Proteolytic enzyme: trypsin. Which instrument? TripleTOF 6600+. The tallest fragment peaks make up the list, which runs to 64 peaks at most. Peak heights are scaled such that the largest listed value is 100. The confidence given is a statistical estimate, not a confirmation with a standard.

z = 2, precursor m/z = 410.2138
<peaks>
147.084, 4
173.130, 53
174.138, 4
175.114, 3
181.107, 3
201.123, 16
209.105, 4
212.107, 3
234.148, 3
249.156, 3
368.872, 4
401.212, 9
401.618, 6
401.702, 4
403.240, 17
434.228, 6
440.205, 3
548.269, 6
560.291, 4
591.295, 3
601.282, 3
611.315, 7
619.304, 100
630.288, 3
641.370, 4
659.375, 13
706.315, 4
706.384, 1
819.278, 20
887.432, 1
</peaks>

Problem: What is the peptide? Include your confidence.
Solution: SLANAESK
Assignment confidence: highly likely

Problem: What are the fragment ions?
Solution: y2 = 234.15; y4 = 434.23; y5 = 548.27; y6 = 619.30; b2 = 201.12; y4-17^2+ = 209.11; b5-17 = 440.21; a2 = 173.13; precursor-18^2+ = 401.21; precursor-17^2+ = 401.70

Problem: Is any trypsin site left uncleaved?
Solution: There are none.

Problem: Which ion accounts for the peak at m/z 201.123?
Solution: The identity of the m/z 201.123 peak is b2: the first 2 residues (SL), charge 1+.

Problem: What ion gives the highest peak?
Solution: It is y6 at m/z 619.304: the last 6 residues (ANAESK), charge 1+.

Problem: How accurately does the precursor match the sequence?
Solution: The calculated m/z equals 410.2140; accordingly, the error equals -0.4 ppm.